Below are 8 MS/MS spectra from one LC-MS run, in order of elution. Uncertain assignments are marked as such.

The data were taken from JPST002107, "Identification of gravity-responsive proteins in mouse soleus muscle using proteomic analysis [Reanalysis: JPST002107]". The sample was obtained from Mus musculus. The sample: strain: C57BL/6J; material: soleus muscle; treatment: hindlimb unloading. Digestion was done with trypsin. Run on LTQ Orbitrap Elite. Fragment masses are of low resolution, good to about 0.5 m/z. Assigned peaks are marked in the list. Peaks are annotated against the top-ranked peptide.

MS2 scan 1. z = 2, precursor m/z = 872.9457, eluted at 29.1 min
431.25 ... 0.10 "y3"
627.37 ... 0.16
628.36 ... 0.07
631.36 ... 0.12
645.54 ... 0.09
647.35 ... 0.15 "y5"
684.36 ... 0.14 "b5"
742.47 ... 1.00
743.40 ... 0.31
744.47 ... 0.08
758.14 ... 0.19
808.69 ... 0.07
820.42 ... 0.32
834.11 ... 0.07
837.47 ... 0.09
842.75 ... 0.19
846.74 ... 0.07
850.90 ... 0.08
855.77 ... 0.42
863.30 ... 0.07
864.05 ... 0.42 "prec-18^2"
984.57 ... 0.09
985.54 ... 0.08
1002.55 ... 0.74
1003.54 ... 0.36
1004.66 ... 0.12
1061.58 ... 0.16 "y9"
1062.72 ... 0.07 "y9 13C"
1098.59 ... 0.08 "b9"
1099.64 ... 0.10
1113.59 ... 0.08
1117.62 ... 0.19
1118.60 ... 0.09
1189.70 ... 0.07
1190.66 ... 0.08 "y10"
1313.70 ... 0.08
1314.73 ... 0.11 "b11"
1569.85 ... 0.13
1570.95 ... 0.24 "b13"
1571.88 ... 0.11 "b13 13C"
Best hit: (cam)-VRELEGEVESEQKR
Match confidence: 25%
Not ruled out: VRE(cam)LEGEVESEQKR 5%; none of these 70%
These differ only in where the modification sits.

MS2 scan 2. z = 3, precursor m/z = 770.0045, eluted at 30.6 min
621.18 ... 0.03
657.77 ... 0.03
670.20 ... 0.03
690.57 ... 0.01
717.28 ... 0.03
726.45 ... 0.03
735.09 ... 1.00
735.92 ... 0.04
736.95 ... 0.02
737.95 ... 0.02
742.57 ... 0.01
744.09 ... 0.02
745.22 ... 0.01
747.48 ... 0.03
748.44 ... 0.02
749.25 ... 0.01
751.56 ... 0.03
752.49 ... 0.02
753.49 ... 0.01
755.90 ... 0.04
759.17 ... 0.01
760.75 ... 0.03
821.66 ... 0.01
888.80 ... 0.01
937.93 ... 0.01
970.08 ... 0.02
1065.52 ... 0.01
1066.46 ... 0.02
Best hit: not identified

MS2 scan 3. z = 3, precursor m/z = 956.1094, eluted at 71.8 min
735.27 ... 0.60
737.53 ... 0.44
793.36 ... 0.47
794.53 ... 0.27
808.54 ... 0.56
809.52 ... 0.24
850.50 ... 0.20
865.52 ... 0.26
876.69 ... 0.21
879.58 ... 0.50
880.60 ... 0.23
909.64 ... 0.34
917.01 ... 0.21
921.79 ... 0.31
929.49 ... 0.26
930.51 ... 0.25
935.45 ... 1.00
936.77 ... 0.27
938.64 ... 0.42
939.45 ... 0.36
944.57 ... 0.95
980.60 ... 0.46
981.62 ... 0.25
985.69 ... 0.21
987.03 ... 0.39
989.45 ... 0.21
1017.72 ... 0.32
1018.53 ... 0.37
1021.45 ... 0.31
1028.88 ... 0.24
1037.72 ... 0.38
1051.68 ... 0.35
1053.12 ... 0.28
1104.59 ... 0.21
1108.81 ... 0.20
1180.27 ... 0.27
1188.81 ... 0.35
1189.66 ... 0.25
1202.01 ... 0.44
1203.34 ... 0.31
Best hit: unidentified

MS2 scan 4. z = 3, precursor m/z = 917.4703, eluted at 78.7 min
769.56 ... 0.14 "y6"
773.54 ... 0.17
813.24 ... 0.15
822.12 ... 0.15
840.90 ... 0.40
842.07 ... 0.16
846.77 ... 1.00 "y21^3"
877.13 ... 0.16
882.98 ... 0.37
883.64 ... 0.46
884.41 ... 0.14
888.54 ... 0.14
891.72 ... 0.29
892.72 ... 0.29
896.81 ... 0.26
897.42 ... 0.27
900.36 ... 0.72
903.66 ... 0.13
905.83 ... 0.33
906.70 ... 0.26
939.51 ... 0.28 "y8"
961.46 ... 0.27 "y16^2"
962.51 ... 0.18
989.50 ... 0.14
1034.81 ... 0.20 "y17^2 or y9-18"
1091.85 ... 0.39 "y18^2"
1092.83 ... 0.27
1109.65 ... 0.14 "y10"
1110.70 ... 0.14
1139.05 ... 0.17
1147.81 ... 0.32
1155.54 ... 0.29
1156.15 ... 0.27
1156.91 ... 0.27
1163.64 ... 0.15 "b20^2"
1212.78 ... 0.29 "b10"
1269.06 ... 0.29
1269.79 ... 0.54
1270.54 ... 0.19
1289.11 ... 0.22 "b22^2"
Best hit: NVNIQNFH(cam)TSWKDGLGLC(cam)ALIHR
Match confidence: 30%
Not ruled out: NVNIQNFHTSWK(cam)DGLGLC(cam)ALIHR 20%; NVNIQNFHTSWKD(cam)GLGLC(cam)ALIHR 15%; none of these 35%
These differ only in where the modification sits.

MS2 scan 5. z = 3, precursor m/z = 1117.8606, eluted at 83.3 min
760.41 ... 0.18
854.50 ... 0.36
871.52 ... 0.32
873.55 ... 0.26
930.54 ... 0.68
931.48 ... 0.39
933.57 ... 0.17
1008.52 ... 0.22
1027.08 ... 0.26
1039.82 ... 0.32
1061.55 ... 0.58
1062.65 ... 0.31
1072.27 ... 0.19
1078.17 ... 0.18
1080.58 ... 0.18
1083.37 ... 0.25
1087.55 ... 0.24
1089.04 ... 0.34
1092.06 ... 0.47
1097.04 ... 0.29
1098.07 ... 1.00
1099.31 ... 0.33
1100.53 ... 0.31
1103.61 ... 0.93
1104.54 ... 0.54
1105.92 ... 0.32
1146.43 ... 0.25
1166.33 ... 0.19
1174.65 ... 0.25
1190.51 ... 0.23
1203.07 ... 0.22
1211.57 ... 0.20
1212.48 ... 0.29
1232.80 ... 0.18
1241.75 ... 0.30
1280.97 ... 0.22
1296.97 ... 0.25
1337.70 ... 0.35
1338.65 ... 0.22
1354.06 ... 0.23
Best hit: unidentified

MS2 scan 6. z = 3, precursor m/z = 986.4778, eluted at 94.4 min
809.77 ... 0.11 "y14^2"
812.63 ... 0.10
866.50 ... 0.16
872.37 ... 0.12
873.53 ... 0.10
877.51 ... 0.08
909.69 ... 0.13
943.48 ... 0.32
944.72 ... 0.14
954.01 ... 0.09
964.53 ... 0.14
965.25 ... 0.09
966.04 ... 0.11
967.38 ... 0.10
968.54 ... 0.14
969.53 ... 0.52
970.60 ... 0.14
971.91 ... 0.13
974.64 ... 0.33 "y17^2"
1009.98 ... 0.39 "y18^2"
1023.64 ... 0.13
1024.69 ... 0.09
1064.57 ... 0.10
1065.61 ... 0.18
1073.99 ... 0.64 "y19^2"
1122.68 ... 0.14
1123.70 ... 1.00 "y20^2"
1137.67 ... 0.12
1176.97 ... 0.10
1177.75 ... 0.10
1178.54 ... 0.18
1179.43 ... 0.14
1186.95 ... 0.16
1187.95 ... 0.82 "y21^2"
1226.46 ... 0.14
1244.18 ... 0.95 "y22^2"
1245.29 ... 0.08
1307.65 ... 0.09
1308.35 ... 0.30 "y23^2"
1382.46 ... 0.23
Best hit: NDLQLQVQAEAEGLADAEERC(cam)DQ(deam)LIK
Match confidence: 50%
Not ruled out: none of these 50%

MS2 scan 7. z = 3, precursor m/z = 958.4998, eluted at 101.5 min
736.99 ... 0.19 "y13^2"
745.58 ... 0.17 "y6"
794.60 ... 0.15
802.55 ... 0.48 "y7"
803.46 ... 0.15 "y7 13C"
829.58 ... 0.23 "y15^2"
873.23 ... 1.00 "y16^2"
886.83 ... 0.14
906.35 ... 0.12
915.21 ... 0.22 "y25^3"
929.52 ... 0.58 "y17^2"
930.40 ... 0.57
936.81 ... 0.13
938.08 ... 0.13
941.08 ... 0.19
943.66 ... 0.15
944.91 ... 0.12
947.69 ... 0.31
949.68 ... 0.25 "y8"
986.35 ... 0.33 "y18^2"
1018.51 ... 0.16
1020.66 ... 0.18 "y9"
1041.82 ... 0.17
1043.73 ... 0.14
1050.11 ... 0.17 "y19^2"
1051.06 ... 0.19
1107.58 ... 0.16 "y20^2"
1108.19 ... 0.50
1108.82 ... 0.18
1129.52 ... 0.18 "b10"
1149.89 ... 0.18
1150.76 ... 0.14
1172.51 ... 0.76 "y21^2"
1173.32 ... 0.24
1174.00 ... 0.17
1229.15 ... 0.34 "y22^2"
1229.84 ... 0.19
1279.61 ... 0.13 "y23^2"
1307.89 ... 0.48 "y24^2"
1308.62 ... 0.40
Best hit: MQGTLEDQIISANPLLEAFGNAK(cam)TVR
Match confidence: 65%
Not ruled out: none of these 35%

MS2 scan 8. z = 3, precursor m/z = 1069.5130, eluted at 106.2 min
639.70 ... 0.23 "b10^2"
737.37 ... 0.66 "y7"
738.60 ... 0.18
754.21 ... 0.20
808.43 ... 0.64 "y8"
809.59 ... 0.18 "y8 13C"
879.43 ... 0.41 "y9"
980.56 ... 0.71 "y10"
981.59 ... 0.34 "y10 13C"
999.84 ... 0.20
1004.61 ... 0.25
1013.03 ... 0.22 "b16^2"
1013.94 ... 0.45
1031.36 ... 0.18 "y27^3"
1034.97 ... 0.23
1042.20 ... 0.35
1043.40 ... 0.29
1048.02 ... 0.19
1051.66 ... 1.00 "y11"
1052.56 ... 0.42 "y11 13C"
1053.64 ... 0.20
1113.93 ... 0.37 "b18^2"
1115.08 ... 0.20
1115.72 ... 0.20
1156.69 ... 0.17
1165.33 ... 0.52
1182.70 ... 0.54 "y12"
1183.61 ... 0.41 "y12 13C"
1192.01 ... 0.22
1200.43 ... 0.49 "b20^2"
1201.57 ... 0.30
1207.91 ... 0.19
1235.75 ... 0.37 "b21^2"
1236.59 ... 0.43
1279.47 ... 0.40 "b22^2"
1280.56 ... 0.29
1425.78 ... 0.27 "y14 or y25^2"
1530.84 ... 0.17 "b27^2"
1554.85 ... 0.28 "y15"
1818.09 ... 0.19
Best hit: DIKEK(cam)LC(cam)YVALDFENEMATAASSSSLEK
Match confidence: 10%
Not ruled out: DIK(cam)EKLC(cam)YVALDFENEMATAASSSSLEK 10%; D(cam)IKEKLC(cam)YVALDFENEMATAASSSSLEK 5%; DIKE(cam)KLC(cam)YVALDFENEMATAASSSSLEK 5%; none of these 70%
These differ only in where the modification sits.